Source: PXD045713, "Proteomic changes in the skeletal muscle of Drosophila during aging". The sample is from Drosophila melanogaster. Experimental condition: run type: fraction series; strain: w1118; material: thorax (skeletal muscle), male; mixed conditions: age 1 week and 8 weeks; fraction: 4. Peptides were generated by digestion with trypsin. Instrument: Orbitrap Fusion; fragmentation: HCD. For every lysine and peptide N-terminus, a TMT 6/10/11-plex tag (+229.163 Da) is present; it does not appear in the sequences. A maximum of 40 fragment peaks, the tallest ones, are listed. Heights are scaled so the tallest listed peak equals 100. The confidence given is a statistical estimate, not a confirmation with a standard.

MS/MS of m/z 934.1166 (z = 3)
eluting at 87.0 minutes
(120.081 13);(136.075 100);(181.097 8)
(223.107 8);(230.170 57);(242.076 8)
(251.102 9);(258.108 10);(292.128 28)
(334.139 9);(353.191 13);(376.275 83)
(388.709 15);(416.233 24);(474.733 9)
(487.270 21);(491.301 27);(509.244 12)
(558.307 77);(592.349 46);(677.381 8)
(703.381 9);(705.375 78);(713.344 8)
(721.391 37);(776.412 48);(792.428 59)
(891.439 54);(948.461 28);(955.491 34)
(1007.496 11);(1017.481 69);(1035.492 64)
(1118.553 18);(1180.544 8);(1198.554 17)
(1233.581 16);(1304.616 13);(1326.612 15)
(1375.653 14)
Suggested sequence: ADAAFADGSYQVAADYYAETDK (confidence 99%)
Chemical formula: C119[13C]8H184N26[15N]2O43
Calculated monoisotopic mass: 2799.3281 Da
Intensity explained: 94%
Cleavages seen: 20 of 21
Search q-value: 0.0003
Residues whose order the peaks leave open: A1-D2
Peak identities: 376.275 [y1], 491.301 [y2], 592.349 [y3], 721.391 [y4], 792.428 [y5], 955.491 [y6], 1118.553 [y7], 1233.581 [y8], 1304.616 [y9], 1375.653 [y10], 416.233 [b2], 487.270 [b3], 558.307 [b4], 705.375 [b5], 776.412 [b6], 891.439 [b7], 948.461 [b8], 1035.492 [b9], 1198.554 [b10], 1326.612 [b11], 703.381 [y4-H2O], 1017.481 [b9-H2O], 1180.544 [b10-H2O], 677.381 [a5], 1007.496 [a9], 223.107 [int(SY-CO)], 251.102 [int(SY)], 258.108 [int(DAA)], 292.128 [int(YQ)], 334.139 [int(FAD)], 120.081 [F immonium], 136.075 [Y immonium], 230.170 [cleaved tag]